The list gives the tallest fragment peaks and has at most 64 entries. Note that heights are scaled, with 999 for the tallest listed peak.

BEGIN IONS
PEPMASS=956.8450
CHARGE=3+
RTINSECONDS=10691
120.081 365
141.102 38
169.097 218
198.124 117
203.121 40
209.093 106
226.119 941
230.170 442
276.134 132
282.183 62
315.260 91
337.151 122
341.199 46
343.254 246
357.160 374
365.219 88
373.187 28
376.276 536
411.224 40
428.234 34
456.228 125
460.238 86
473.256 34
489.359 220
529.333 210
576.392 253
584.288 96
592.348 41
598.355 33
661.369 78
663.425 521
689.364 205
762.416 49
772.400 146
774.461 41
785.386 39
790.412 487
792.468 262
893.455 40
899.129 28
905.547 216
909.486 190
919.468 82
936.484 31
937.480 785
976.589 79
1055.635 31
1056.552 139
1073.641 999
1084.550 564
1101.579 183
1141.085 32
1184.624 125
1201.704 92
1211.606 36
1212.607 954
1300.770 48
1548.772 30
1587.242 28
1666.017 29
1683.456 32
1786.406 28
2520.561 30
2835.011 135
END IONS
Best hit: [+229.1629]-LWC[+57.0215]TFFQPQMVQPALESSLK[+229.1629], 0.99
Modified residues: a TMT 6/10/11-plex tag on the N-terminus, carbamidomethylation on C3 and a TMT 6/10/11-plex tag on K20
Mass error: +0.4 ppm
Explained intensity: 88%
Bonds covered: 17 of 19
Measured neutral mass: 2867.513 Da
Marked peaks:
ion	m/z
F immonium	120.081
int PA-CO	141.102
int PA	169.097
int QP-CO	198.124
int QP	226.119
cleaved tag	230.170
int FQ	276.134
int PAL	282.183
a1	315.260
b1	343.254
int PQM	357.160
int FQP	373.187
y1	376.276
int PALE	411.224
int PQMV	456.228
y2	489.359
b2	529.333
y3	576.392
int PQMVQ	584.288
y9-H2O 2+	592.348
a3	661.369
y4	663.425
b3	689.364
a4	762.416
b4-H2O	772.400
y5-H2O	774.461
b4	790.412
y5	792.468
y6	905.547
a5	909.486
b5-H2O	919.468
b5	937.480
y7	976.589
y8-H2O	1055.635
a6	1056.552
y8	1073.641
b6	1084.550
y9	1201.704
b7	1212.607
y10	1300.770

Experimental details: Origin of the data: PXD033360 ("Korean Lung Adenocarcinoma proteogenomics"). The sample was obtained from Homo sapiens. The sample: material: lung tissue; clinical group: never-smoker lung adenocarcinoma without EGFR or ALK alteration; extract: tryptic peptides, high-pH reversed-phase fraction, global proteome; fraction: 5. Digestion enzyme: trypsin. The spectra come from Q Exactive, and fragmentation was by HCD.